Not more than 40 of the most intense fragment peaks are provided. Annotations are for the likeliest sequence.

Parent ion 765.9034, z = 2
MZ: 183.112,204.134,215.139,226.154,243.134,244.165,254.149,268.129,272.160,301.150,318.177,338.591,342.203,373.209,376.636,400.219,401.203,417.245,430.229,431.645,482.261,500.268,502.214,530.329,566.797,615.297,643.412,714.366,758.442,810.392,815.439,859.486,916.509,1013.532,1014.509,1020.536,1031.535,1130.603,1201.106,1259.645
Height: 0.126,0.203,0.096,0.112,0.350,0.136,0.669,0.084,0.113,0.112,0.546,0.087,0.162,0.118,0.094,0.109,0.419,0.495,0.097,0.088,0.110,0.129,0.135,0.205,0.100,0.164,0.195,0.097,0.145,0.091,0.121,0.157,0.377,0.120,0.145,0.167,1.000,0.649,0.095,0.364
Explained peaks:
ion	m/z
y2 +GK	204.134
y3 +N	318.177
y4 +V	417.245
y5 +I	530.329
y6 +L	643.412
y7 +D	758.442
y8 +T	859.486
y9 +G	916.509
y10 +D	1031.535
y11 +V	1130.603
y12 +E	1259.645
b3 +GTI	272.160
b4 +E	401.203
b5 +V	500.268
b6 +D	615.297
y3-NH3	301.150
y4-NH3	400.219
y10-H2O	1013.532
y10-NH3	1014.509
b3-H2O	254.149
b5-H2O	482.261
a3	244.165
a4	373.209
int. TI	215.139
int. IE	243.134
int. IEV	342.203
Hits:
1. GTIEVDGTDLIVNGK | 0.99
Modified residues: none | Elemental formula: C65H111N17O25 | Bond coverage: 11 of 14 | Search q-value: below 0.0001 | Observed mass: 1529.792 Da | Residues whose order the peaks leave open: G1-I3, G14-K15

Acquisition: The sample originates from Thermochaetoides thermophila. Sample conditions: material: purified mitochondrial complex I. The proteins were cleaved with trypsin. Spectra from Orbitrap Fusion Lumos, fragmentation method HCD.